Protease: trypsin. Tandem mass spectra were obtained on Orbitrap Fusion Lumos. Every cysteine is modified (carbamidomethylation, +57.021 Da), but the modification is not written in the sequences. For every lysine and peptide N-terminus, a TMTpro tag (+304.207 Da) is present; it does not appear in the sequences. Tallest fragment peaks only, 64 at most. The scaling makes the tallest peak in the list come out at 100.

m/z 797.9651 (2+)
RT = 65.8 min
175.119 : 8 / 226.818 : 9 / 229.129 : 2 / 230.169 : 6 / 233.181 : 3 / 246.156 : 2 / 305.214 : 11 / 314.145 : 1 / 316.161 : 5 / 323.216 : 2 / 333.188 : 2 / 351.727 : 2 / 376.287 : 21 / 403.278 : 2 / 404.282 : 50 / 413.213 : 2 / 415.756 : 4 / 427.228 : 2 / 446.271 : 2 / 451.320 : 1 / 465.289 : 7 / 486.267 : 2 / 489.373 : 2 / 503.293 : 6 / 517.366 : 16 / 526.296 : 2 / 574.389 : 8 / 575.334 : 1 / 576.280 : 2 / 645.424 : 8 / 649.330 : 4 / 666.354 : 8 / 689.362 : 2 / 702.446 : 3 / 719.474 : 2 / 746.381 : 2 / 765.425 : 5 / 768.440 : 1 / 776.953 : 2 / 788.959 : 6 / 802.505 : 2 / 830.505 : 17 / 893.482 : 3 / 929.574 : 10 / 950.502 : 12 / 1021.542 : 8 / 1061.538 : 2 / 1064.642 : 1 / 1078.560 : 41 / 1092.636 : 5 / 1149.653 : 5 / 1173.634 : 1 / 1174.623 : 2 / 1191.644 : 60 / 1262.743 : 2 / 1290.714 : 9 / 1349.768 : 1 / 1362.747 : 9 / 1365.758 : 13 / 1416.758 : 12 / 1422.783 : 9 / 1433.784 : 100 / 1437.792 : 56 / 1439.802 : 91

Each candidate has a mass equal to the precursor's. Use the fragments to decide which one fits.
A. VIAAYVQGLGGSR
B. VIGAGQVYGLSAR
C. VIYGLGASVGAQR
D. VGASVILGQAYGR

B fits best. Matching b and y ions: 5 for A, 23 for B, 5 for C and 3 for D.

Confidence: high
Labelled peaks:
m/z 175.119: y1
m/z 229.129: y2-NH3
m/z 246.156: y2
m/z 305.214: whole tag
m/z 314.145: internal GAGQ
m/z 316.161: y3-NH3
m/z 333.188: y3
m/z 376.287: a1
m/z 404.282: b1
m/z 446.271: y4
m/z 486.267: y5-NH3
m/z 489.373: a2
m/z 503.293: y5
m/z 517.366: b2
m/z 574.389: b3
m/z 645.424: b4
m/z 649.330: y6-NH3
m/z 666.354: y6
m/z 702.446: b5
m/z 765.425: y7
m/z 788.959: precursor-H2O++
m/z 802.505: a6
m/z 830.505: b6
m/z 893.482: y8
m/z 929.574: b7
m/z 950.502: y9
m/z 1021.542: y10
m/z 1061.538: y11-NH3
m/z 1064.642: a8
m/z 1078.560: y11
m/z 1092.636: b8
m/z 1149.653: b9
m/z 1173.634: y12-H2O
m/z 1174.623: y12-NH3
m/z 1191.644: y12
m/z 1262.743: b10
m/z 1349.768: b11